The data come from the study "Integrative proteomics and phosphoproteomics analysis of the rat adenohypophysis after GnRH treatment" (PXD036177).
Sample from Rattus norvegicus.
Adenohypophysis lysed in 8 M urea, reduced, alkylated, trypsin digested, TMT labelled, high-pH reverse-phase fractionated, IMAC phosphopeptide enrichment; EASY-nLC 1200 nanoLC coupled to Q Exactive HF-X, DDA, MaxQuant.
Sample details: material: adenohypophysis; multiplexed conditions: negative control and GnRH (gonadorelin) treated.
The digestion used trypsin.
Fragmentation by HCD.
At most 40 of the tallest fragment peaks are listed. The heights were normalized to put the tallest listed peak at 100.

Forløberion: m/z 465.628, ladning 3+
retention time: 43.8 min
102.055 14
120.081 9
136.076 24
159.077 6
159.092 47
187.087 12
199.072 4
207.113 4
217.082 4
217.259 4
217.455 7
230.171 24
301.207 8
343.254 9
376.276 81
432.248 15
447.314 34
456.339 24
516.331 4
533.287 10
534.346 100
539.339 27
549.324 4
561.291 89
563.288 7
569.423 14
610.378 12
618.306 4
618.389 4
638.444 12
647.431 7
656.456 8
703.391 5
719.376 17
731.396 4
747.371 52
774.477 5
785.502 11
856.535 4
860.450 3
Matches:
1) (tmt)-ILISEAYK(tmt) | very strong
Elemental formula: C60[13C]8H113N11[15N]2O17
Monoisotopic mass: 1393.8586 Da
Cleavages seen: 7 of 7
Taxon: Rattus norvegicus
Peaks accounted for:
102.055 14 <Imm-E>
120.081 9 <?>
136.076 24 <Imm-Y>
159.077 6 <?>
159.092 47 <?>
187.087 12 <?>
199.072 4 <?>
207.113 4 <?>
217.082 4 <?>
217.259 4 <?>
217.455 7 <?>
230.171 24 <intact tag>
301.207 8 <?>
343.254 9 <b1>
376.276 81 <y1>
432.248 15 <?>
447.314 34 <?>
456.339 24 <b2>
516.331 4 <?>
533.287 10 <?>
534.346 100 <?>
539.339 27 <y2>
549.324 4 <?>
561.291 89 <?>
563.288 7 <?>
569.423 14 <b3>
610.378 12 <y3>
618.306 4 <?>
618.389 4 <?>
638.444 12 <b4-H2O>
647.431 7 <?>
656.456 8 <b4>
703.391 5 <?>
719.376 17 <?>
731.396 4 <?>
747.371 52 <?>
774.477 5 <?>
785.502 11 <b5>
856.535 4 <b6>
860.450 3 <?>